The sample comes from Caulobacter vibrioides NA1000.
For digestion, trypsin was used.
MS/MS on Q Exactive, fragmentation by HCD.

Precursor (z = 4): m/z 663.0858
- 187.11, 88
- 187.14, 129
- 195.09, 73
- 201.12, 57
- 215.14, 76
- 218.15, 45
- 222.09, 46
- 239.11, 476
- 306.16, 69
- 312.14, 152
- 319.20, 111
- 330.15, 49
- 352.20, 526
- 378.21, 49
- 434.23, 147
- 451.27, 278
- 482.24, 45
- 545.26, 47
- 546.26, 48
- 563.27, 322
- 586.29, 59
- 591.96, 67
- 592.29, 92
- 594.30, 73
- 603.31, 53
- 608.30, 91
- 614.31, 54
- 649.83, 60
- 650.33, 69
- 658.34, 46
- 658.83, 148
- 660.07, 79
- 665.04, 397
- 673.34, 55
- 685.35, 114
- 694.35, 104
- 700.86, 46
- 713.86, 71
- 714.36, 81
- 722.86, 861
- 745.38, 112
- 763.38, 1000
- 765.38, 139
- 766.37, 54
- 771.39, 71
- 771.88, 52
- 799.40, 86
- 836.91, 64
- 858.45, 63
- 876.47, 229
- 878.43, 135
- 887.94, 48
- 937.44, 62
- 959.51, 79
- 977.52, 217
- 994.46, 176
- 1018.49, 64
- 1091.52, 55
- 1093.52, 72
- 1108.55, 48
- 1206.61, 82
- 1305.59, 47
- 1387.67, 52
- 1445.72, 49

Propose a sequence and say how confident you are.
THIVPISHSQDTAGPMTLTVEDTAK
Est. probability: 99%

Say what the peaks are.
y2 +AK (218.15); y3 +T (319.20); y4 +D (434.23); y5 +E (563.27); y7 +TV (763.38); y8 +L (876.47); y9 +T (977.52); y10 +M (1108.55); y11++ +P (603.31); b2 +TH (239.11); b3 +I (352.20); b4 +V (451.27); b11++ (608.30); b12++ +T (658.83); b13++ +A (694.35); b14++ +G (722.86); b14+++ (482.24); b15++ +P (771.39); b16++ +M (836.91); b17+++ +T (591.96); y2-NH3 (201.12); y5-H2O (545.26); y7-H2O (745.38); y8-H2O (858.45); y9-H2O (959.51); y10-NH3 (1091.52); y11-H2O++ (594.30); y13-H2O++ (658.34); y15-H2O++ (766.37); b12-H2O++ (649.83); b13-H2O++ (685.35); b14-H2O++ (713.86); b14-NH3++ (714.36); b17-H2O++ (878.43); TL-CO internal (187.14); TL internal (215.14); PMT-H2O internal (312.14); PMT internal (330.15); b17+++ isotope (592.29); b12-H2O++ isotope (650.33)